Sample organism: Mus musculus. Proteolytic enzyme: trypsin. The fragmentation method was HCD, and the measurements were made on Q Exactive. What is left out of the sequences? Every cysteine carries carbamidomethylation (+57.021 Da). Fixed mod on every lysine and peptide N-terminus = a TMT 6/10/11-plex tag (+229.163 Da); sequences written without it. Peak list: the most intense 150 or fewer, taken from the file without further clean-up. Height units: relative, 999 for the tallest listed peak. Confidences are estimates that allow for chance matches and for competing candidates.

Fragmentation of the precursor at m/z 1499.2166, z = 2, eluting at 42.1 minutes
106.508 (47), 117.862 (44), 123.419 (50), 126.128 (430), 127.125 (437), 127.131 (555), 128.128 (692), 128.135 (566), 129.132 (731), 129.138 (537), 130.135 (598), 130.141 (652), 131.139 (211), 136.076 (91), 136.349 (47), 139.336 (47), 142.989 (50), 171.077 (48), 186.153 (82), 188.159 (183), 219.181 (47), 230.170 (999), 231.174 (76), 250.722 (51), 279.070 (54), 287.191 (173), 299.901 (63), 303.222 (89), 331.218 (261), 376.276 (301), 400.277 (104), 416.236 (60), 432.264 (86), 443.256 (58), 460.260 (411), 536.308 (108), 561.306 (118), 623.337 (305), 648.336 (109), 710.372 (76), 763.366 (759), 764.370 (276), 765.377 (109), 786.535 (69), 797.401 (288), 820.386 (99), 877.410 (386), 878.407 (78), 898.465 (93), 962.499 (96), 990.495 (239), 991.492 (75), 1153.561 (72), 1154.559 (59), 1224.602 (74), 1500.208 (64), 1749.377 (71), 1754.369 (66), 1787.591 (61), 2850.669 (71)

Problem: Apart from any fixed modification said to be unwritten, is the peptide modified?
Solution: None.

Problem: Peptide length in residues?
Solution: Number of residues: 25.

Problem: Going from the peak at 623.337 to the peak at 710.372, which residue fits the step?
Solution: They sit 87.035 apart, and that matches serine (S) (residue mass 87.032).

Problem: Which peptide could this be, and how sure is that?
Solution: {"TETSDGGLYACTVTNSAGSVSSSCK": "99%"}

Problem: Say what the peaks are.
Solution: reporter ion = 126.13, reporter ion = 127.13, reporter ion = 127.13, reporter ion = 128.13, reporter ion = 128.14, reporter ion = 129.13, reporter ion = 129.14, reporter ion = 130.14, reporter ion = 130.14, reporter ion = 131.14, imm(Y) = 136.08, tag ion = 230.17, tag ion isotope = 231.17, a1 = 303.22, b1 = 331.22, y1 = 376.28, a2 = 432.26, b2 = 460.26, y2 = 536.31, b3 = 561.31, y3 = 623.34, b4 = 648.34, y4 = 710.37, b5 = 763.37, b5 isotope = 764.37, b5 2nd isotope = 765.38, y5 = 797.40, b6 = 820.39, b7 = 877.41, b7 isotope = 878.41, a8 = 962.50, b8 = 990.50, b8 isotope = 991.49, b9 = 1153.56, b9 isotope = 1154.56, b10 = 1224.60